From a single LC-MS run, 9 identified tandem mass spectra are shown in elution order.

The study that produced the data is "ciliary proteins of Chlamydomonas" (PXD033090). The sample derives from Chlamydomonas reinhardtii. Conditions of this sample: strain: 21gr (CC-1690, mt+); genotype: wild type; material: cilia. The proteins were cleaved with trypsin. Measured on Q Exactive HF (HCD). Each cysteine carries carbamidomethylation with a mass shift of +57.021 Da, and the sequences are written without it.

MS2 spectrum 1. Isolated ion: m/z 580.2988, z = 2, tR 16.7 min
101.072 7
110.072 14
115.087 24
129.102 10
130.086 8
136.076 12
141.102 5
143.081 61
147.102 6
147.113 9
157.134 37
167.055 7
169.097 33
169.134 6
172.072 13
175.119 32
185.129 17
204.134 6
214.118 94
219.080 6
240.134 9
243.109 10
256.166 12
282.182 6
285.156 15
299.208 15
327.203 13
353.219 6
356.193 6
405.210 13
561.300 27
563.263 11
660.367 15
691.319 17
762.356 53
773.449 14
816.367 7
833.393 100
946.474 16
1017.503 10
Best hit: AAAIAAQQMER (secure)
Monoisotopic mass: 1158.5815 Da | Mass error: +1.3 ppm | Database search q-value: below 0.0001 | Residues whose order the peaks leave open: Q8-E10
Annotated peaks: 175.119 [y1 +R], 563.263 [y4 +QME], 691.319 [y5 +Q], 762.356 [y6 +A], 833.393 [y7 +A], 946.474 [y8 +I], 143.081 [b2 +AA], 214.118 [b3 +A], 327.203 [b4 +I], 816.367 [y7-NH3], 115.087 [a2], 299.208 [a4], 157.134 [internal AI-CO], 185.129 [internal AI], 256.166 [internal AAI], 101.072 [imm(Q)]

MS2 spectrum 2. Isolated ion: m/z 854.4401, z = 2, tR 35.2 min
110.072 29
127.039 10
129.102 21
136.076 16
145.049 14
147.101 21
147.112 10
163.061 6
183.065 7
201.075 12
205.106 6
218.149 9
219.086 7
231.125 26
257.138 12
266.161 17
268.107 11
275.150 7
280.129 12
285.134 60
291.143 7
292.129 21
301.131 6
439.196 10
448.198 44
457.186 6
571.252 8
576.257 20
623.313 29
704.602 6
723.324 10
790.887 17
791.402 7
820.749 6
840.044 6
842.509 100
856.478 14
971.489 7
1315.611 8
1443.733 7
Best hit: KHKDEVAYLENYAK (probable)
Monoisotopic mass: 1706.8628 Da | Mass error: +1.7 ppm | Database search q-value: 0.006 | Residues whose order the peaks leave open: K1-H2, K3-Y8, L9-Y12
Annotated peaks: 147.112 [y1 +K], 218.149 [y2 +A], 266.161 [b2 +KH], 971.489 [b8], 129.102 [y1-H2O], 791.402 [b7-NH3], 110.072 [imm(H)], 136.076 [imm(Y)]

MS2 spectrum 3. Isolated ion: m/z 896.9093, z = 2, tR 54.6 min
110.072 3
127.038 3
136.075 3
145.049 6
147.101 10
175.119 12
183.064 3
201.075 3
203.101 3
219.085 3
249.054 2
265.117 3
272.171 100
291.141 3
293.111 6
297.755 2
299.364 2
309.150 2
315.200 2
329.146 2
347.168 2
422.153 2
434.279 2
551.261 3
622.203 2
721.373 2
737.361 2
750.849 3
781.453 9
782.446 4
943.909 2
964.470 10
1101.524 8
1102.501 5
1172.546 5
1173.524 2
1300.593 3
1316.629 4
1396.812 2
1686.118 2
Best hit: YEEAQAHGNMCITLR (probable)
Monoisotopic mass: 1791.8032 Da | Mass error: +0.5 ppm | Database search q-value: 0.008 | Residues whose order the peaks leave open: Y1-E2, G8-L14
Annotated peaks: 175.119 [y1 +R], 964.470 [y8], 1101.524 [y9 +H], 551.261 [y9(2+)], 1172.546 [y10 +A], 1300.593 [y11 +Q], 750.849 [y13(2+) +EA], 293.111 [b2 +YE], 422.153 [b3 +E], 265.117 [a2], 110.072 [imm(H)], 136.075 [imm(Y)]

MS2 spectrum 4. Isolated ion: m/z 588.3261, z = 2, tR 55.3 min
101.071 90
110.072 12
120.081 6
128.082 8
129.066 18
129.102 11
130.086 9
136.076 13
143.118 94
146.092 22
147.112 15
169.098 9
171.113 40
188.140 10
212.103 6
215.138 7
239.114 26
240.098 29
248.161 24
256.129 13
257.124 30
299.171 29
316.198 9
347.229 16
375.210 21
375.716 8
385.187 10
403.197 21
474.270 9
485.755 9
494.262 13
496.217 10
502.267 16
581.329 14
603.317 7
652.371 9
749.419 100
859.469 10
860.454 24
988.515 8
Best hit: GLQQPASFVTK (secure)
Monoisotopic mass: 1174.6346 Da | Mass error: +2.6 ppm | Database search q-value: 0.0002 | Residues whose order the peaks leave open: G1-L2, S7-F8
Annotated peaks: 147.112 [y1 +K], 248.161 [y2 +T], 347.229 [y3 +V], 581.329 [y5 +SF], 652.371 [y6 +A], 749.419 [y7 +P], 375.210 [y7(2+)], 171.113 [b2 +GL], 299.171 [b3 +Q], 129.102 [y1-H2O], 130.086 [y1-NH3], 859.469 [y8-H2O], 860.454 [y8-NH3], 988.515 [y9-NH3], 494.262 [y9-H2O(2+)], 143.118 [a2], 169.098 [internal PA], 256.129 [internal PAS], 257.124 [internal QQ], 403.197 [internal PASF], 502.267 [internal PASFV], 603.317 [internal PASFVT], 101.071 [imm(Q)], 120.081 [imm(F)]

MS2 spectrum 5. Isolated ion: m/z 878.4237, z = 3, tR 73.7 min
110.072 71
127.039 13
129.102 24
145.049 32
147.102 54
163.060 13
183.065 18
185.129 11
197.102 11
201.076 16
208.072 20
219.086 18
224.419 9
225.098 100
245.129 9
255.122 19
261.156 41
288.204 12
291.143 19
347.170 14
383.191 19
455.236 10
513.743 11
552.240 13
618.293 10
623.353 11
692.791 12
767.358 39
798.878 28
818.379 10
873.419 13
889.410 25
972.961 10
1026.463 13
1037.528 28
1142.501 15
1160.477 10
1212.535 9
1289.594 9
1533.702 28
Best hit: LATSLHEGLDPSTVDAHAEAYGHNK (probable)
Monoisotopic mass: 2632.2518 Da | Mass error: -0.9 ppm | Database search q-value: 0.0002 | Residues whose order the peaks leave open: L1-A2, T3-H6, E7-D10, P11-V14, D15-A16, G22-H23, N24-K25
Annotated peaks: 261.156 [y2 +NK], 455.236 [y4 +GH], 618.293 [y5 +Y], 818.379 [y7 +EA], 889.410 [y8 +A], 1026.463 [y9 +H], 513.743 [y9(2+)], 1212.535 [y11 +DA], 798.878 [y15(2+)], 185.129 [b2 +LA], 623.353 [b6], 1037.528 [b10], 972.961 [b19(2+)], 129.102 [y1-H2O], 383.191 [internal GLDP], 110.072 [imm(H)]

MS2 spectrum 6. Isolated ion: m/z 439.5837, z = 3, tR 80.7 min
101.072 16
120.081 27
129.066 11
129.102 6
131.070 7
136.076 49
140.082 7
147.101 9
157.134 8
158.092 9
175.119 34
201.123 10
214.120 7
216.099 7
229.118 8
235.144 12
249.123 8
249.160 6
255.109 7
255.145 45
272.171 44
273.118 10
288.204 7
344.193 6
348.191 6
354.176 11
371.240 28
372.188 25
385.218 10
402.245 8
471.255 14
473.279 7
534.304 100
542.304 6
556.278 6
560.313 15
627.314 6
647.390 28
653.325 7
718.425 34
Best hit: VGTNVQALYVPR (secure)
Monoisotopic mass: 1315.7248 Da | Mass error: +3.4 ppm | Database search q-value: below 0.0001 | Residues whose order the peaks leave open: V1-N4
Annotated peaks: 175.119 [y1 +R], 272.171 [y2 +P], 371.240 [y3 +V], 534.304 [y4 +Y], 647.390 [y5 +L], 718.425 [y6 +A], 473.279 [y8(2+) +VQ], 372.188 [b4], 471.255 [b5 +V], 158.092 [y1-NH3], 255.145 [y2-NH3], 354.176 [b4-H2O], 653.325 [b7-NH3], 129.102 [a2], 344.193 [a4], 214.120 [internal NV], 216.099 [internal TN], 255.109 [internal GTN-H2O], 273.118 [internal GTN], 348.191 [internal ALY], 101.072 [imm(Q)], 136.076 [imm(Y)]

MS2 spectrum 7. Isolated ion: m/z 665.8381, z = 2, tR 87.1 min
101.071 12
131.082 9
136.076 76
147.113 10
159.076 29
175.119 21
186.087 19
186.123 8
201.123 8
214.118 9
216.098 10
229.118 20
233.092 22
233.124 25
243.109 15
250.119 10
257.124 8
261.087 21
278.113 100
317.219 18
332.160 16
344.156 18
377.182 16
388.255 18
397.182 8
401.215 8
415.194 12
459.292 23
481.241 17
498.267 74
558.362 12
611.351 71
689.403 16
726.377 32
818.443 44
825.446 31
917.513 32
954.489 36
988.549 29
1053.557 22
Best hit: YNVEVDLPPER (secure)
Monoisotopic mass: 1329.6565 Da | Mass error: +3.9 ppm | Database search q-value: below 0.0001 | Residues whose order the peaks leave open: Y1-N2, P9-E10
Annotated peaks: 175.119 [y1 +R], 401.215 [y3 +PE], 498.267 [y4 +P], 611.351 [y5 +L], 726.377 [y6 +D], 825.446 [y7 +V], 954.489 [y8 +E], 1053.557 [y9 +V], 278.113 [b2 +YN], 377.182 [b3 +V], 481.241 [y4-NH3], 261.087 [b2-NH3], 250.119 [a2], 186.123 [internal NV-CO], 201.123 [internal VE-CO], 214.118 [internal NV], 229.118 [internal VE], 136.076 [imm(Y)]

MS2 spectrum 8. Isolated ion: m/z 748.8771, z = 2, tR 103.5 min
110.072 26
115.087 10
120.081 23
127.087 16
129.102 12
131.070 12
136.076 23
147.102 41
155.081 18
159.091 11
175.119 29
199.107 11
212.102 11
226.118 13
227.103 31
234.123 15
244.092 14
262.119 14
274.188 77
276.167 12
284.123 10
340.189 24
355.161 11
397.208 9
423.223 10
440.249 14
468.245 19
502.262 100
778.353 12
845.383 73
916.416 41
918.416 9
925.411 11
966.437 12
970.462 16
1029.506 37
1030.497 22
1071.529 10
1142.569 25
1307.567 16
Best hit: AGPELLAPMDPETR (secure)
Monoisotopic mass: 1495.7341 Da | Mass error: +3.7 ppm | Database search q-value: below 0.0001 | Residues whose order the peaks leave open: A1-P3, P8-D10, P11-E12
Annotated peaks: 175.119 [y1 +R], 276.167 [y2 +T], 502.262 [y4 +PE], 845.383 [y7 +PMD], 916.416 [y8 +A], 1029.506 [y9 +L], 226.118 [b3 +AGP], 355.161 [b4 +E], 468.245 [b5 +L], 440.249 [a5], 127.087 [internal GP-CO], 155.081 [internal GP], 199.107 [internal PE-CO], 227.103 [internal PE], 284.123 [internal GPE], 340.189 [internal PEL], 397.208 [internal GPEL]

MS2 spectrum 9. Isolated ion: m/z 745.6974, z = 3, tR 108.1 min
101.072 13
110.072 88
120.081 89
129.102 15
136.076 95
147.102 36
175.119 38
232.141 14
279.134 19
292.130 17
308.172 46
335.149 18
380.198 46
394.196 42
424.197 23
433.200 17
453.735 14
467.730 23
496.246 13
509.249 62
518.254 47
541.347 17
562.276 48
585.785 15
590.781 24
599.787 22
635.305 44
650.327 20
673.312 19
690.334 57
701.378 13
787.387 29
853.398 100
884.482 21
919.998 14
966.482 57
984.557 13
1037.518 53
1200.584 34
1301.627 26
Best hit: LGHINDHFTYALYQNICR (secure)
Monoisotopic mass: 2234.0691 Da | Mass error: +0.6 ppm | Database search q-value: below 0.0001 | Residues whose order the peaks leave open: L1-H3, I4-D6, N15-I16
Annotated peaks: 175.119 [y1 +R], 335.149 [y2 +C], 562.276 [y4 +NI], 690.334 [y5 +Q], 853.398 [y6 +Y], 966.482 [y7 +L], 1037.518 [y8 +A], 1200.584 [y9 +Y], 1301.627 [y10 +T], 308.172 [b3 +LGH], 650.327 [b6 +IND], 787.387 [b7 +H], 394.196 [b7(2+)], 467.730 [b8(2+) +F], 518.254 [b9(2+) +T], 599.787 [b10(2+) +Y], 635.305 [b11(2+) +A], 673.312 [y5-NH3], 509.249 [b9-H2O(2+)], 590.781 [b10-H2O(2+)], 292.130 [internal YQ], 101.072 [imm(Q)], 110.072 [imm(H)], 120.081 [imm(F)], 136.076 [imm(Y)]